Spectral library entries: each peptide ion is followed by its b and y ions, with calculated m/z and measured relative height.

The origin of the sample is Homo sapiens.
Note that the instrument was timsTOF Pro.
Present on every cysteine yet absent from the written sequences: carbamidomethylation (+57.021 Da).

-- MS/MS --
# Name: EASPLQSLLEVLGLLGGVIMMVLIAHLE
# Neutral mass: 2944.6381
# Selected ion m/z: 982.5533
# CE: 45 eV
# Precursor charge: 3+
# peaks
201.087:9.2 b2
261.145:100.0 y2
288.119:19.3 b3
385.172:89.9 b4
398.203:97.2 y3
463.262:52.3 y8(2+)
469.241:69.7 y4
498.256:57.8 b5
582.325:91.7 y5
585.325:9.2 y10(2+)
626.314:74.3 b6
695.409:9.2 y6
713.346:85.3 b7
748.422:33.9 y14(2+)
794.477:41.3 y7
826.430:43.1 b8
890.017:23.8 y17(2+)
925.518:50.4 y8
939.515:56.9 b9
1056.558:35.8 y9
1068.557:44.0 b10
1167.626:38.5 b11
1169.642:42.2 y10
1280.710:10.1 b12
1325.732:10.1 y12
1337.731:11.9 b13
1382.753:22.0 y13
1450.815:25.7 b14
1495.838:33.0 y14

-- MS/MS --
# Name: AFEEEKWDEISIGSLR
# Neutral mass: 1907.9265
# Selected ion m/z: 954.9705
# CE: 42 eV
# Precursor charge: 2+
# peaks
348.155:14.3 b3
432.257:14.3 y4
545.341:100.0 y5
606.241:31.4 b5
632.373:17.1 y6
745.457:50.0 y7
874.499:44.3 y8
1035.442:17.1 b8
1175.605:14.3 y10

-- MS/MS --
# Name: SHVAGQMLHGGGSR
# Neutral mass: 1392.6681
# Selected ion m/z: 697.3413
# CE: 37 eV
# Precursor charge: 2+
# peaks
225.098:96.8 b2
324.167:100.0 b3
376.194:11.6 y4
395.204:34.7 b4
433.215:38.9 y5
452.225:56.8 b5
570.274:46.3 y6
580.284:24.2 b6
683.358:12.6 y7
711.324:30.5 b7
814.399:28.4 y8
824.408:30.5 b8
942.457:21.1 y9
999.479:32.6 y10
1070.516:42.1 y11
1169.584:28.4 y12

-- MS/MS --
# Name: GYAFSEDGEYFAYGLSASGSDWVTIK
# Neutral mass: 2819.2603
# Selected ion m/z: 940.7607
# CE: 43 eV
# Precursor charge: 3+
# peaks
292.129:70.0 b3
361.245:100.0 y3
439.198:57.1 b4
460.313:68.6 y4
632.333:17.1 y12(2+)
646.392:30.0 y5
761.419:65.7 y6
770.299:14.3 b7
777.894:14.3 y15(2+)
848.451:82.9 y7
905.473:34.3 y8
956.363:32.9 b9
992.505:54.3 y9
1063.542:34.3 y10
1119.427:15.7 b10
1150.574:48.6 y11
1263.658:35.7 y12
1320.679:18.6 y13
1337.532:15.7 b12

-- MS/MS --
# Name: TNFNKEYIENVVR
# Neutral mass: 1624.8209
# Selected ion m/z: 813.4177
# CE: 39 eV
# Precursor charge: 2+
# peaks
363.166:62.3 b3
477.209:18.0 b4
605.304:73.8 b5
616.341:42.6 y5
729.425:63.9 y6
892.489:19.7 y7
897.410:100.0 b7
1021.531:55.8 y8
1263.669:57.4 y10
1410.738:37.7 y11

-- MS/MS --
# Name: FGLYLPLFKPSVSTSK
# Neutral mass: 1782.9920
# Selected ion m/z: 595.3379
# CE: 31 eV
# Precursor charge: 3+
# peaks
205.097:41.1 b2
318.181:21.1 b3
335.193:16.3 y3
353.193:34.7 y7(2+)
417.240:37.4 y8(2+)
422.225:19.5 y4
481.245:21.1 b4
490.774:28.4 y9(2+)
521.293:36.8 y5
547.316:28.4 y10(2+)
594.329:11.6 b5
595.843:100.0 y11(2+)
608.325:25.3 y6
652.385:41.1 y12(2+)
691.381:26.3 b6
705.378:50.5 y7
733.916:42.1 y13(2+)
790.458:23.7 y14(2+)
804.465:12.1 b7
818.969:20.0 y15(2+)
819.451:40.5 b15(2+)
833.473:37.9 y8
980.541:34.7 y9
1093.625:12.6 y10
1190.678:38.4 y11

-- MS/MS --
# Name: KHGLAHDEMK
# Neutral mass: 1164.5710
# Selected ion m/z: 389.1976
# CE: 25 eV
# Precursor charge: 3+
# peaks
278.153:32.5 y2
323.183:97.6 b3
330.145:57.8 y5(2+)
380.198:75.9 b7(2+)
407.196:86.8 y3
422.205:62.6 y7(2+)
436.267:59.0 b4
444.720:95.2 b8(2+)
507.304:48.2 b5
519.245:100.0 y9(2+)
522.223:84.3 y4
659.282:24.1 y5
730.319:31.3 y6
843.403:65.0 y7
888.432:14.5 b8
900.424:26.5 y8

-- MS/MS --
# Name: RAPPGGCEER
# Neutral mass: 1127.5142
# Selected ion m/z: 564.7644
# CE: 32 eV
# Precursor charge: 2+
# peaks
304.162:100.0 y2
433.204:60.8 y3
479.272:32.4 b5
536.294:27.0 b6
650.256:14.9 y5
696.325:13.5 b7
804.331:29.7 y7
825.367:62.2 b8
901.383:56.7 y8
954.410:45.9 b9
972.420:63.5 y9

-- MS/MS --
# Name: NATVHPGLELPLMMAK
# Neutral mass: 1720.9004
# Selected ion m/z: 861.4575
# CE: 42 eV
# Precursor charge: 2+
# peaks
218.150:39.4 y2
287.135:9.0 b3
349.190:16.4 y3
386.203:19.7 b4
480.231:29.5 y4
523.262:50.8 b5
620.315:49.2 b6
677.337:16.4 b7
690.368:100.0 y6
790.421:20.5 b8
803.452:8.2 y7
919.463:67.2 b9
932.494:11.5 y8
1032.547:17.2 b10
1102.600:32.0 y10
1199.653:45.9 y11
1242.684:8.2 b12
1336.712:18.0 y12
1373.725:39.4 b13